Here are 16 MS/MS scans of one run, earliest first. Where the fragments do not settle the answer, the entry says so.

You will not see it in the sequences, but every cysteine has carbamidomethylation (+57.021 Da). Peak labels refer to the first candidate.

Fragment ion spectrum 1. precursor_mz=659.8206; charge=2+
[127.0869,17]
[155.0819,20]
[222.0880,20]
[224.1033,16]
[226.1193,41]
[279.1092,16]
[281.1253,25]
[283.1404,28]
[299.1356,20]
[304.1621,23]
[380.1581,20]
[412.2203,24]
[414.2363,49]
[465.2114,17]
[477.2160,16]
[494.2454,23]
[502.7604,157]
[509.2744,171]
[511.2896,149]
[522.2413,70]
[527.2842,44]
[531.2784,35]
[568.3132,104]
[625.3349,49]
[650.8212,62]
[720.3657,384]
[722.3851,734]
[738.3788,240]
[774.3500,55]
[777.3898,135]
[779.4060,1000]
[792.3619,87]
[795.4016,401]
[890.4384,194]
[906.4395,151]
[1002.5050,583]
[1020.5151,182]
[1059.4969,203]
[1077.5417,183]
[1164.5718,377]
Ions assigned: 414.2363 = y4+, 511.2896 = y5+, 568.3132 = y6+, 625.3349 = y7+, 738.3788 = y8+, 795.4016 = y9+, 1020.5151 = y11+, 1077.5417 = y12+, 1164.5718 = y13+, 155.0819 = b2+, 299.1356 = b4+, 906.4395 = y10-NH3+, 224.1033 = b3-H2O+, 281.1253 = b4-H2O+, 127.0869 = a2+, 650.8212 = precursor-H2O++, 283.1404 = internal GPQ
First choice: GPSGPQGP[Oxidation]GGPP[Oxidation]GPK
Estimated probability: 55%
Alternative assignments: GPSGP[Oxidation]QGPGGPP[Oxidation]GPK - 10%
The peaks do not settle the modification site.

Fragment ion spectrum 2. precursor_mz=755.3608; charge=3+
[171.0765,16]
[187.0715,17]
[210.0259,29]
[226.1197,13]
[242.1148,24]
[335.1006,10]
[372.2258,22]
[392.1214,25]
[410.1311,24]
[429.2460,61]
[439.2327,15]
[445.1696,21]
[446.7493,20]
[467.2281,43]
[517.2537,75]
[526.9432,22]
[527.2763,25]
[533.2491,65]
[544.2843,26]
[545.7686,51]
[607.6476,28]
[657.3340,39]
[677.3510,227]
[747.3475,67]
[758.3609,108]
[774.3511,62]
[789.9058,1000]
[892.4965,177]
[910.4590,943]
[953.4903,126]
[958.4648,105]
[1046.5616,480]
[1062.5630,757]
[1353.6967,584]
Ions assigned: 372.2258 = y4+, 429.2460 = y5+, 892.4965 = y10+, 446.7493 = y10++, 1062.5630 = y12+, 1353.6967 = y15+, 677.3510 = y15++, 789.9058 = y18++, 910.4590 = y21++, 187.0715 = b2+, 445.1696 = b5+, 171.0765 = internal P[Oxidation]G, 226.1197 = internal GAP, 242.1148 = internal P[Oxidation]GA, 467.2281 = internal P[Oxidation]GAPGA, 517.2537 = internal PGAPGH
First choice: GENGSP[Oxidation]GAPGAPGHP[Oxidation]GPP[Oxidation]GPVGPAGK
Estimated probability: 20%
Alternative assignments: GENGSP[Oxidation]GAPGAP[Oxidation]GHPGPP[Oxidation]GPVGPAGK - 15%
The peaks do not settle the modification site.

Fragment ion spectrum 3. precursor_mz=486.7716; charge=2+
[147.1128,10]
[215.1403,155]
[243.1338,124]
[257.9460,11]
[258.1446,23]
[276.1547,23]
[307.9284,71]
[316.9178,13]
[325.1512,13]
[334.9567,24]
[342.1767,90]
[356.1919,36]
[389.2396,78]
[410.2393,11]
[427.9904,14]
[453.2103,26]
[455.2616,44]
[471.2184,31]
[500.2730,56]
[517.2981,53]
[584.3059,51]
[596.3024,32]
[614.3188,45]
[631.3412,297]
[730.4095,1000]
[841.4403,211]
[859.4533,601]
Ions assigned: 147.1128 = y1+, 276.1547 = y2+, 389.2396 = y3+, 517.2981 = y4+, 631.3412 = y5+, 730.4095 = y6+, 859.4533 = y7+, 243.1338 = b2+, 584.3059 = b5+, 258.1446 = y2-H2O+, 500.2730 = y4-NH3+, 614.3188 = y5-NH3+, 841.4403 = y7-H2O+, 215.1403 = a2+, 342.1767 = internal VNQ, 356.1919 = internal NQL, 455.2616 = internal VNQL, 471.2184 = internal EVNQ
First choice: LEVNQLEK
Estimated probability: 99%
PTMs: none
Precursor error: -0.1 ppm
Cleavages seen: 7 of 7
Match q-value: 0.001

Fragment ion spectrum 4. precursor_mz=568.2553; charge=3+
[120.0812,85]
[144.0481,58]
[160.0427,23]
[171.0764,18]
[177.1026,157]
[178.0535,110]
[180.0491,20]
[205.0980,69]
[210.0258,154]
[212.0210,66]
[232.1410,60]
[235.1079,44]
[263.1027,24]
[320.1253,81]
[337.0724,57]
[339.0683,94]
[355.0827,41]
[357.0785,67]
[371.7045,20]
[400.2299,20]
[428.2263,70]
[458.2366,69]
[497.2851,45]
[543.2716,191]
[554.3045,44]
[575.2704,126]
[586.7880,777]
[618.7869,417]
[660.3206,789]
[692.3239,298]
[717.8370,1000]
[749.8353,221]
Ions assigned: 232.1410 = y2+, 458.2366 = y4+, 575.2704 = y10++, 618.7869 = y11++, 692.3239 = y12++, 749.8353 = y13++, 205.0980 = b2+, 320.1253 = b3+, 543.2716 = y10-CH4SO++, 586.7880 = y11-CH4SO++, 660.3206 = y12-CH4SO++, 717.8370 = y13-CH4SO++, 177.1026 = a2+, 120.0812 = immonium F
First choice: GFN[Deamidated]FSTESM[Oxidation]ARPEGR
Estimated probability: 85%
PTMs: deamidation on N3 and oxidation on M9
Precursor error: +1.4 ppm
Cleavages seen: 6 of 14

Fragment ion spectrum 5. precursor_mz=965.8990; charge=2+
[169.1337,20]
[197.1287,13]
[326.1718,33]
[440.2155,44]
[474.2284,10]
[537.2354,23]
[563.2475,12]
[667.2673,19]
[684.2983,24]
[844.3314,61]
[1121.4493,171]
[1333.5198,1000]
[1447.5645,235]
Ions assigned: 537.2354 = y4+, 684.2983 = y5+, 844.3314 = y6+, 1121.4493 = y8+, 1333.5198 = y10+, 667.2673 = y10++, 1447.5645 = y11+, 169.1337 = internal PV-CO, 197.1287 = internal PV, 326.1718 = internal PVE, 440.2155 = internal PVEN
First choice: ASPVENPDNYCFCTEK
Estimated probability: 90%
PTMs: only the fixed ones
Precursor error: -2.0 ppm
Cleavages seen: 6 of 15
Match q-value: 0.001

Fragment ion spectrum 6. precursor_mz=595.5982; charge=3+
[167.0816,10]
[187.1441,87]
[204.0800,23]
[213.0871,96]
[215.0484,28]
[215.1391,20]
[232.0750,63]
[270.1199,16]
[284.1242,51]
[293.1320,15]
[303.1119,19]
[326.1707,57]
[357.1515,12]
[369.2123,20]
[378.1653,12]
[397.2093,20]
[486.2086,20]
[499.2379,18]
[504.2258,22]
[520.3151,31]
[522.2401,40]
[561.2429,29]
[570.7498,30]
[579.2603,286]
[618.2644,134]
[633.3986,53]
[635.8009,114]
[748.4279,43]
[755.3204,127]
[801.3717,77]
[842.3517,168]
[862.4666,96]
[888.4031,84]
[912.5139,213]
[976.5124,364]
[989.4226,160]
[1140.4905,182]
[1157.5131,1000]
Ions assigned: 270.1199 = y2+, 357.1515 = y3+, 504.2258 = y4+, 561.2429 = y5+, 618.2644 = y6+, 755.3204 = y7+, 378.1653 = y7++, 842.3517 = y8+, 989.4226 = y9+, 1157.5131 = y11+, 579.2603 = y11++, 635.8009 = y12++, 232.0750 = b2+, 303.1119 = b3+, 486.2086 = y4-H2O+, 1140.4905 = y11-NH3+, 570.7498 = y11-NH3++, 204.0800 = a2+, 213.0871 = internal PD, 284.1242 = internal APD, 326.1707 = internal PDL, 397.2093 = internal APDL
First choice: ACAPDLPAFSHGGFSHN
Estimated probability: 99%
PTMs: only the fixed ones
Precursor error: -0.5 ppm
Cleavages seen: 12 of 16
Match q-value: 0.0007

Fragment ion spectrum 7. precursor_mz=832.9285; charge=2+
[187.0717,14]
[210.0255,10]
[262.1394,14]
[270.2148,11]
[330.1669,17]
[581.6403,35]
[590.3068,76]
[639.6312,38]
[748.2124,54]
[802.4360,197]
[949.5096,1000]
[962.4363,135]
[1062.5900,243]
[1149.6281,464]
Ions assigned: 262.1394 = y2+, 802.4360 = y7+, 949.5096 = y8+, 1062.5900 = y9+, 1149.6281 = y10+, 187.0717 = b2+, 330.1669 = internal LN[Deamidated]T
First choice: GELN[Deamidated]TSIFSSRPIDK
Estimated probability: 90%
PTMs: deamidation on N4
Precursor error: +0.4 ppm
Cleavages seen: 6 of 14

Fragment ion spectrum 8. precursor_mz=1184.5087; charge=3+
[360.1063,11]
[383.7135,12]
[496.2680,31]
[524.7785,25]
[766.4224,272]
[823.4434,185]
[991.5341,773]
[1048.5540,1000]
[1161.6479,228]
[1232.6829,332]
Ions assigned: 766.4224 = y8+, 383.7135 = y8++, 823.4434 = y9+, 991.5341 = y11+, 496.2680 = y11++, 1048.5540 = y12+, 524.7785 = y12++, 1161.6479 = y13+, 1232.6829 = y14+, 360.1063 = b3+
First choice: DDESCPDLPHSCSCSETNEVALGPAGPP[Oxidation]GGPGLR
Estimated probability: 20%
Alternative assignments: DDESCPDLPHSCSCSETNEVALGPAGPPGGP[Oxidation]GLR - 20%
The peaks do not settle the modification site.

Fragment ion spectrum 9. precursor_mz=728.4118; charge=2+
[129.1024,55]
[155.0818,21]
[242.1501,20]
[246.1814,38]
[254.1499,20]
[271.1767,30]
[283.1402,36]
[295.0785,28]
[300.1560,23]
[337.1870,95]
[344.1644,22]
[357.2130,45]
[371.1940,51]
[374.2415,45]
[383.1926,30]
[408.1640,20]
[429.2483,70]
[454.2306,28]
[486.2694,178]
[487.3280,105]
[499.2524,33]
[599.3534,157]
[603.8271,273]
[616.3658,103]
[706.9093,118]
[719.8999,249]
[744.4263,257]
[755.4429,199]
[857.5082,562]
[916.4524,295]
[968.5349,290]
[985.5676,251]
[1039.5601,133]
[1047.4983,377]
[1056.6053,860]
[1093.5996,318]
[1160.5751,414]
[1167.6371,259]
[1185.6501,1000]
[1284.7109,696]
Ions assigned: 246.1814 = y2+, 374.2415 = y3+, 487.3280 = y4+, 616.3658 = y5+, 744.4263 = y6+, 857.5082 = y7+, 985.5676 = y8+, 1056.6053 = y9+, 1185.6501 = y10+, 1284.7109 = y11+, 271.1767 = b2+, 129.1024 = y1-H2O+, 357.2130 = y3-NH3+, 968.5349 = y8-NH3+, 1167.6371 = y10-H2O+, 254.1499 = b2-NH3+, 383.1926 = b3-NH3+, 454.2306 = b4-NH3+, 719.8999 = precursor-NH3++, 242.1501 = internal QL, 300.1560 = internal VEA, 371.1940 = internal LQE, 499.2524 = internal QLQE
First choice: [Carbamyl]-KVEAQLQELQVK
Estimated probability: 90%
PTMs: carbamylation on the N-terminus
Precursor error: -0.2 ppm
Cleavages seen: 10 of 11
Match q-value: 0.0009

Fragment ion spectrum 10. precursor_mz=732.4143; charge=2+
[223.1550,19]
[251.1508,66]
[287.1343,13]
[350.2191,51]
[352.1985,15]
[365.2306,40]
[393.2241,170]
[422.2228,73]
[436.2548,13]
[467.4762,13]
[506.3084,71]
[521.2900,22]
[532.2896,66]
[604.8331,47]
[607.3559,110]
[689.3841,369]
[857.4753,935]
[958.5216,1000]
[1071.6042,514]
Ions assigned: 422.2228 = y4+, 521.2900 = y5+, 689.3841 = y7+, 857.4753 = y9+, 958.5216 = y10+, 1071.6042 = y11+, 604.8331 = y12++, 393.2241 = b3+, 506.3084 = b4+, 607.3559 = b5+, 365.2306 = a3+, 223.1550 = internal LH-CO, 251.1508 = internal LH, 352.1985 = internal HLT, 436.2548 = internal PAPAV
First choice: [Carbamyl]-VLHLTPAPAVSSTK
Estimated probability: 80%

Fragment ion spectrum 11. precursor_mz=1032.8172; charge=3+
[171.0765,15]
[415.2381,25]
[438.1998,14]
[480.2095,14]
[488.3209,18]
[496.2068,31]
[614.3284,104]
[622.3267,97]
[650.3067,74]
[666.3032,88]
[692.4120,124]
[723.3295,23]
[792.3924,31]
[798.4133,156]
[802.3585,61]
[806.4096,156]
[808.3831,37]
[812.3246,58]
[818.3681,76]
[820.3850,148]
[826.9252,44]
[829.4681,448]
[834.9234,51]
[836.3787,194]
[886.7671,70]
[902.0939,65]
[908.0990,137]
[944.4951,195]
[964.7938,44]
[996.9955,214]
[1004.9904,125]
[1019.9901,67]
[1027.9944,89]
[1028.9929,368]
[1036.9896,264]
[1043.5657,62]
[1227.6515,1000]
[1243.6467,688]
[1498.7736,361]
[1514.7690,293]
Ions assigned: 488.3209 = y4+, 692.4120 = y6+, 829.4681 = y7+, 415.2381 = y7++, 944.4951 = y8+, 1043.5657 = y9+, 1227.6515 = y11+, 614.3284 = y11++, 1498.7736 = y14+, 798.4133 = y15++, 826.9252 = y16++, 1028.9929 = y20++, 964.7938 = y29+++, 996.9955 = y20-CH4SO++, 1019.9901 = y20-H2O++, 171.0765 = internal P[Oxidation]G, 496.2068 = internal P[Oxidation]P[Oxidation]GPD
First choice: GFP[Oxidation]GP[Oxidation]P[Oxidation]GPDGLP[Oxidation]GSM[Oxidation]GPP[Oxidation]GTPSVDHGFLVTR
Estimated probability: 20%
Alternative assignments: GFP[Oxidation]GP[Oxidation]P[Oxidation]GPDGLP[Oxidation]GSMGP[Oxidation]P[Oxidation]GTPSVDHGFLVTR - 10%
The peaks do not settle the modification site.

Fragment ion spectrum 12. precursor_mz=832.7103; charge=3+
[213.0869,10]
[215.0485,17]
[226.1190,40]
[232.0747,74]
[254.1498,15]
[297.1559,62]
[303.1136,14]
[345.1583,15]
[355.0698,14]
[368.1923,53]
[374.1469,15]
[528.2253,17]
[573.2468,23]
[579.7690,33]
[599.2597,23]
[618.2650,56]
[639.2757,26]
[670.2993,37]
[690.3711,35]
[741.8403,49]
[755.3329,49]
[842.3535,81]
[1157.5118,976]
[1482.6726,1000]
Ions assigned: 618.2650 = y6+, 842.3535 = y8+, 1157.5118 = y11+, 1482.6726 = y14+, 741.8403 = y14++, 232.0747 = b2+, 345.1583 = b3+, 213.0869 = internal PD, 226.1190 = internal PQ, 297.1559 = internal PQA, 303.1136 = internal AAC, 368.1923 = internal PQAA, 374.1469 = internal AAAC, 599.2597 = internal PQAAAC
First choice: ACLPQAAACAPDLPAFSHGGFSHN
Estimated probability: 90%
PTMs: only the fixed ones
Precursor error: -0.8 ppm
Cleavages seen: 6 of 23
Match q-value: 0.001

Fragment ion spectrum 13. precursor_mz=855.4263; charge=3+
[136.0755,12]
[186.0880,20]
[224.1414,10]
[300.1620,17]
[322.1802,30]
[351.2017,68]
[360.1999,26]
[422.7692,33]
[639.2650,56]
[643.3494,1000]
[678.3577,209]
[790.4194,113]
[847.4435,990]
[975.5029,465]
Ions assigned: 360.1999 = y3+, 643.3494 = y6+, 322.1802 = y6++, 790.4194 = y7+, 847.4435 = y8+, 975.5029 = y9+, 678.3577 = y13++, 186.0880 = b2+, 351.2017 = internal PGPV, 136.0755 = immonium Y
First choice: GQPGPVGPQGYNGPP[Oxidation]GLQGFP[Oxidation]GLQGR
Estimated probability: 35%

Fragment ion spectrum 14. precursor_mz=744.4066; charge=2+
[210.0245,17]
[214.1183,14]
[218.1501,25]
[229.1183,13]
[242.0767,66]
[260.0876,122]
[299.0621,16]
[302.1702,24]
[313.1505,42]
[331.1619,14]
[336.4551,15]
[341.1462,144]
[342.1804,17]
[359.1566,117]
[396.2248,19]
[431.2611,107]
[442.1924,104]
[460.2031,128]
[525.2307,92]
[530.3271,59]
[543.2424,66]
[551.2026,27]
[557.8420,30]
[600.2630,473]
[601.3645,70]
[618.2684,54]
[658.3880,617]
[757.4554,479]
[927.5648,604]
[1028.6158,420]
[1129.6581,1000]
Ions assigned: 218.1501 = y2+, 431.2611 = y4+, 530.3271 = y5+, 601.3645 = y6+, 658.3880 = y7+, 757.4554 = y8+, 927.5648 = y10+, 1028.6158 = y11+, 1129.6581 = y12+, 260.0876 = b2+, 359.1566 = b3+, 460.2031 = b4+, 618.2684 = b6+, 242.0767 = b2-H2O+, 341.1462 = b3-H2O+, 442.1924 = b4-H2O+, 543.2424 = b5-H2O+, 600.2630 = b6-H2O+, 331.1619 = a3+, 214.1183 = internal VN, 302.1702 = internal TVT
First choice: [Carbamyl]-DTVTTGLVGAVNVAK
Estimated probability: 90%
PTMs: carbamylation on the N-terminus
Precursor error: -0.3 ppm
Cleavages seen: 11 of 14
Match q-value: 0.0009

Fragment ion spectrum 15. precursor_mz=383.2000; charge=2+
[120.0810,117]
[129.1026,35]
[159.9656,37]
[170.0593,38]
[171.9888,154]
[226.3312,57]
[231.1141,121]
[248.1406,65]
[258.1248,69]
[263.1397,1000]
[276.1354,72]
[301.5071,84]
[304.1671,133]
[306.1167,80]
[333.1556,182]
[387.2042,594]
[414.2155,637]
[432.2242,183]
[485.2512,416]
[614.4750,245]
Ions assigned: 263.1397 = y2+, 276.1354 = b2+, 333.1556 = b3+, 432.2242 = b4+, 258.1248 = b2-H2O+, 414.2155 = b4-H2O+, 485.2512 = b5-H2O+, 248.1406 = a2+, 304.1671 = internal FGV, 120.0810 = immonium F
First choice: QFGVAPF
Estimated probability: 95%
PTMs: none
Precursor error: -0.4 ppm
Cleavages seen: 4 of 6
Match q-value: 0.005

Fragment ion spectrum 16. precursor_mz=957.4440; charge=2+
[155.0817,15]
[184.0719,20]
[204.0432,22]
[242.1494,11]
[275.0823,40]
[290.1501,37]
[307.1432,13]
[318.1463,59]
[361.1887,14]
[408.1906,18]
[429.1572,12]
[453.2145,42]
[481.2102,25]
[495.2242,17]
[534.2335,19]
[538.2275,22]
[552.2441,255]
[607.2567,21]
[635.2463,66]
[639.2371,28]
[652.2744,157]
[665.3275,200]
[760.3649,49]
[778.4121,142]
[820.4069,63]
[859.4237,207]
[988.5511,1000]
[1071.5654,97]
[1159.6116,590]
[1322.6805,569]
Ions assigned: 307.1432 = y2+, 408.1906 = y3+, 495.2242 = y4+, 552.2441 = y5+, 665.3275 = y6+, 778.4121 = y7+, 988.5511 = y9+, 1159.6116 = y11+, 1322.6805 = y12+, 820.4069 = y15++, 204.0432 = b1+, 275.0823 = b2+, 429.1572 = b4+, 534.2335 = y5-H2O+, 155.0817 = internal PG, 318.1463 = internal PGY, 481.2102 = internal PGYY, 538.2275 = internal PGYYG, 652.2744 = internal PGYYGN
First choice: [Carbamyl]-CAPGYYGNPLLIGSTCK
Estimated probability: 90%
PTMs: carbamylation on the N-terminus
Precursor error: -4.0 ppm
Cleavages seen: 12 of 16
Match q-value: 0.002

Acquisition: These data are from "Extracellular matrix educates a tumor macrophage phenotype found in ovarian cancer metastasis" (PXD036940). The sample analysed here came from Homo sapiens. Decellularized tissue sections; ECM enriched, solubilized in 8 M urea, reduced, alkylated, Lys-C and trypsin digested; label-free nanoUPLC-MS/MS (Orbitrap), Mascot search. The sample was digested using trypsin. Measurements were performed with Q Exactive as the instrument.